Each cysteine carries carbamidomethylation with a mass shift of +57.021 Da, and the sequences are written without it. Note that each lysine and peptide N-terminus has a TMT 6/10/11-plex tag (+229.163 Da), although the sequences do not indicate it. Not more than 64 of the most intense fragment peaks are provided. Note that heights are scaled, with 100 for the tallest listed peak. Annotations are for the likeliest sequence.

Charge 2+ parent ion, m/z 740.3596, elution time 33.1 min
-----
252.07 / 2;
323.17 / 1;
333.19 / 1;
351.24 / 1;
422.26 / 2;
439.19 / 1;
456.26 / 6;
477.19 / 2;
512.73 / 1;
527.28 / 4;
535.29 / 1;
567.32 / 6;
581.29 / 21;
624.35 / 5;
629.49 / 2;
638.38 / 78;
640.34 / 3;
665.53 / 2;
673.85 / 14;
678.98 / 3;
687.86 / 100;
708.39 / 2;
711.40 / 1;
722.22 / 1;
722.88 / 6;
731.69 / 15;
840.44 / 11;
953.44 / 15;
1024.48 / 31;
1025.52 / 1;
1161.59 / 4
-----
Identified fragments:
  456.26 y(4)
  527.28 y(5)
  581.29 b(8)^2+
  638.38 b(9)^2+
  678.98 b(10)-H2O^2+
  687.86 b(10)^2+
  731.69 precursor-H2O^2+
  840.44 y(8) or b(5)
  953.44 b(6)
  1024.48 b(7)
  1025.52 b(7) 13C
  1161.59 b(8)
Peptide: SYCAEIAHNVS (near certain, 99%)
PTMs: only the fixed ones | Chemical formula: C60[13C]4H99N16[15N]O21S | Matched intensity: 84% | Cleavages seen: 5 of 10 | Protein match: Large ribosomal subunit protein eL32 (RPL32, P62910) | Species: Homo sapiens | Measured neutral mass: 1478.705 Da | Specificity: one end was not made by the enzyme | Stretches of unproven order: S1-I6

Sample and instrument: organism=Homo sapiens. Sample conditions: run type: fraction series; strain: Jurkat; material: cells; health: T-cell acute lymphoblastic leukemia cell line; time: 4 hours; tmt channels: vehicle (DMSO) x3, ALV1 1 µM, ALV2 1 µM; fraction: 3. The peptides result from digestion with trypsin. Data were collected with CID fragmentation on Orbitrap Fusion Lumos. Fragment m/z values are accurate only to about 0.5.